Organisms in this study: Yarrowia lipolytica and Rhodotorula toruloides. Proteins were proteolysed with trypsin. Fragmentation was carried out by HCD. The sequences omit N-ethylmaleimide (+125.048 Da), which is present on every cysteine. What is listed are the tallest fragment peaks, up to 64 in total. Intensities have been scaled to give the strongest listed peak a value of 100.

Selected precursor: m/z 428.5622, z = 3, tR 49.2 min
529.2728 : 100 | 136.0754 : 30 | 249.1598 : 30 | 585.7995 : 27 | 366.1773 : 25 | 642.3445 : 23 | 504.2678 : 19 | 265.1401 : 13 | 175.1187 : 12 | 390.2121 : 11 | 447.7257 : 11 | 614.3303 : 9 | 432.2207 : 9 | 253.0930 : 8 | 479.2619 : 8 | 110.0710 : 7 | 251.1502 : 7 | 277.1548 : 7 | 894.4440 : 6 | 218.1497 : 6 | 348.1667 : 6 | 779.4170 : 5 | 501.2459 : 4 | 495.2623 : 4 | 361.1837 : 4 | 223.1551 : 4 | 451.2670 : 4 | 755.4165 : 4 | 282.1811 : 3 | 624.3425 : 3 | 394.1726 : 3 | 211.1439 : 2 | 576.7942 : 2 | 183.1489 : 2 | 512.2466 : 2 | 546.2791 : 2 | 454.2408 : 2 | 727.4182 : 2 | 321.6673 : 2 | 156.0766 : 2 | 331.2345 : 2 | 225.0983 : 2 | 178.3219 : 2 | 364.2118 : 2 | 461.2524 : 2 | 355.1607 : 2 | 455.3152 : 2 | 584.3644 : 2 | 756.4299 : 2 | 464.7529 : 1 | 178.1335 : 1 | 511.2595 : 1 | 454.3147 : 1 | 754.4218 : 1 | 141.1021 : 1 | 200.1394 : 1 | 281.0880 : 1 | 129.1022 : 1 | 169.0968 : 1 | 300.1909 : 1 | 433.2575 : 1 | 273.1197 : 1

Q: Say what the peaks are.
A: y1 +R at 175.1187 | y3 +AD at 361.1837 | y4 +A at 432.2207 | y5 +P at 529.2728 | y5++ at 265.1401 | y7 +HL at 779.4170 | y7++ at 390.2121 | y8 +D at 894.4440 | y8++ at 447.7257 | y9++ +L at 504.2678 | y10++ +Y at 585.7995 | b2 +LY at 277.1548 | b5++ +LDH at 321.6673 | b6 +L at 755.4165 | y2-NH3 at 273.1197 | y5-H2O at 511.2595 | y5-NH3 at 512.2466 | y6-H2O at 624.3425 | y9-H2O++ at 495.2623 | y10-H2O++ at 576.7942 | b10-H2O++ at 546.2791 | a2 at 249.1598 | a6 at 727.4182 | p++ at 642.3445 | internal PA-CO at 141.1021 | internal PA at 169.0968 | internal LP-CO at 183.1489 | internal LP at 211.1439 | internal HL-CO at 223.1551 | internal DH-CO at 225.0983 | internal HL at 251.1502 | internal DH at 253.0930 | internal LPA at 282.1811 | internal PAAD at 355.1607 | internal LDH at 366.1773 | internal LDHL at 479.2619 | H immonium at 110.0710 | Y immonium at 136.0754

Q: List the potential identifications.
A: LYLDHLPAADR
Confidence: firm